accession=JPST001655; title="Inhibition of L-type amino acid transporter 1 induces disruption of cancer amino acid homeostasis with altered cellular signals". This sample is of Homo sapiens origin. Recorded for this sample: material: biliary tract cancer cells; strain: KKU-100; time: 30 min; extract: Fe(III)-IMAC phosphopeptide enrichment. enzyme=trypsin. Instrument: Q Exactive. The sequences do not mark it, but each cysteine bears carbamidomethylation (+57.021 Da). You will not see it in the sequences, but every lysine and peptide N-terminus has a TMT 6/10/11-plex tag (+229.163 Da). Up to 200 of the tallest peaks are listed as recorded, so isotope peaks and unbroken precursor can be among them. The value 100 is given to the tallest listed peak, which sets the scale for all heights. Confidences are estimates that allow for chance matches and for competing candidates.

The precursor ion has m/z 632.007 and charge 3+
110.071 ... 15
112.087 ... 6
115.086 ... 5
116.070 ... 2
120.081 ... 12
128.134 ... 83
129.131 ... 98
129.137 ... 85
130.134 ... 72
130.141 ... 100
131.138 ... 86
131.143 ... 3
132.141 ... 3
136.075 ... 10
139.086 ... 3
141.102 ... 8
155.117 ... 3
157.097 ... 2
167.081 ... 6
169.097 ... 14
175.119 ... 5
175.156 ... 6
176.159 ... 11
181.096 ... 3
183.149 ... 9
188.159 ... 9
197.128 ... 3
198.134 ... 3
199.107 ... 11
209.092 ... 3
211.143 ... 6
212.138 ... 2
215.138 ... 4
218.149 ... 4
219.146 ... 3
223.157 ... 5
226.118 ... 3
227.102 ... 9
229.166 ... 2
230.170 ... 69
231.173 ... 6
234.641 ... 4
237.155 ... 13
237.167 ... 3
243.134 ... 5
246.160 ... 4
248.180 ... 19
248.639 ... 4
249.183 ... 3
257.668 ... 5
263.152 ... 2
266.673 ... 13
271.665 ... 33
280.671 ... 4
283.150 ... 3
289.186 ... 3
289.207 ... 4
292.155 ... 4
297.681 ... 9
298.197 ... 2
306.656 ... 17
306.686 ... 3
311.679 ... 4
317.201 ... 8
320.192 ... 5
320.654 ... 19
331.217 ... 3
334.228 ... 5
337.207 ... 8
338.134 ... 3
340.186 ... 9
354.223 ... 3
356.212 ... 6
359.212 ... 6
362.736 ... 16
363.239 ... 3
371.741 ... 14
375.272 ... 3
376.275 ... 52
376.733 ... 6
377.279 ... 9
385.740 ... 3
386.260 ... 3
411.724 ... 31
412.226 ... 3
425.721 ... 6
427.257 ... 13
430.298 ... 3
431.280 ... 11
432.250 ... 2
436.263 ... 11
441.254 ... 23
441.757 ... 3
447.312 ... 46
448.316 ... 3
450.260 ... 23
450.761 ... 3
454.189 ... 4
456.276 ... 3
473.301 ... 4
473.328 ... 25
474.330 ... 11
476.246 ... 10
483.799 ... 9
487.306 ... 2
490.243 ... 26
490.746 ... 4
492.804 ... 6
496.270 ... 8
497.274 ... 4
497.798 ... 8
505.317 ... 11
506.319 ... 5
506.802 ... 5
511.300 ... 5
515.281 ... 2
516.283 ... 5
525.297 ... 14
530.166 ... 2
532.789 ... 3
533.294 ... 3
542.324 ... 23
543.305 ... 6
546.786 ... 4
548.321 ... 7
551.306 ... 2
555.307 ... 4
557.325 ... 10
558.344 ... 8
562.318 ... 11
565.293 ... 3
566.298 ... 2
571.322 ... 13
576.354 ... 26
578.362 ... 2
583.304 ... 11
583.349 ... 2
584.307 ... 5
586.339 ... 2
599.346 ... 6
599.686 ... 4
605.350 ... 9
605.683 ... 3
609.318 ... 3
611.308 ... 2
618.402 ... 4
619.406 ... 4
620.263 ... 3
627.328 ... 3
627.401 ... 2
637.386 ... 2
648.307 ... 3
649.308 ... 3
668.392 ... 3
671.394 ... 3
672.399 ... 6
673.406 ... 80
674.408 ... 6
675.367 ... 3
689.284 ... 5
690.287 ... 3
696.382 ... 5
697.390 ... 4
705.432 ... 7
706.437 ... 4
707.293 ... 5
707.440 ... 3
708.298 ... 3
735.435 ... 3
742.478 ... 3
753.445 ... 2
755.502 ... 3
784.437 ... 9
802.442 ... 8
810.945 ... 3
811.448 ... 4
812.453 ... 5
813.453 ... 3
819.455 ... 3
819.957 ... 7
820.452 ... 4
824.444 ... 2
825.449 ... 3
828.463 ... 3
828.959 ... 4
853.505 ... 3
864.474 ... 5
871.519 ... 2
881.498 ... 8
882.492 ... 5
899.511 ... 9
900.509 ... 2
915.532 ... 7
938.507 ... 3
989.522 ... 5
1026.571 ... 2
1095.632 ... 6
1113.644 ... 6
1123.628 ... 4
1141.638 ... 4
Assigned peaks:
mz,ion
376.28,y(1) +K
447.31,y(2) +A
576.35,y(3) +E
673.41,y(4) +P
337.21,y(4)++
802.44,y(5) +E
915.53,y(6) +L
317.20,b(1) +S
473.30,b(2) +R
237.16,b(2)++
320.65,b(3)++ +S[Phospho]
425.72,b(5)++ +PL
490.24,b(6)++ +E
546.79,b(7)++ +L
611.31,b(8)++ +E
558.34,y(3)-H2O
784.44,y(5)-H2O
1026.57,y(7)-H2O
456.28,b(2)-NH3
542.32,b(3)-H3PO4
271.67,b(3)-H3PO4++
320.19,b(4)-H3PO4++
376.73,b(5)-H3PO4++
881.50,b(6)-H3PO4
441.25,b(6)-H3PO4++
497.80,b(7)-H3PO4++
1123.63,b(8)-H3PO4
562.32,b(8)-H3PO4++
675.37,b(10)-H3PO4++
289.21,a(1)
599.35,parent-H3PO4+++
340.19,int(PLE)
112.09,Imm-R-NH3
230.17,cleaved tag
128.13,reporter
129.13,reporter
129.14,reporter
130.13,reporter
130.14,reporter
131.14,reporter
131.14,reporter
132.14,reporter isotope
231.17,cleaved tag isotope
377.28,y(1) isotope
441.76,b(6)-H3PO4++ isotope
448.32,y(2) isotope
490.75,b(6)++ isotope
599.69,parent-H3PO4+++ isotope
674.41,y(4) isotope
What it could be: {"SRS[Phospho]PLELEPEAK": 0.99}
PTMs: phosphorylation on S3; Chemical formula: C74[13C]8H139N18[15N]2O28P; Matched intensity: 57%; Protein match: DNA damage-binding protein 2 (DDB2, Q92466); Species: Homo sapiens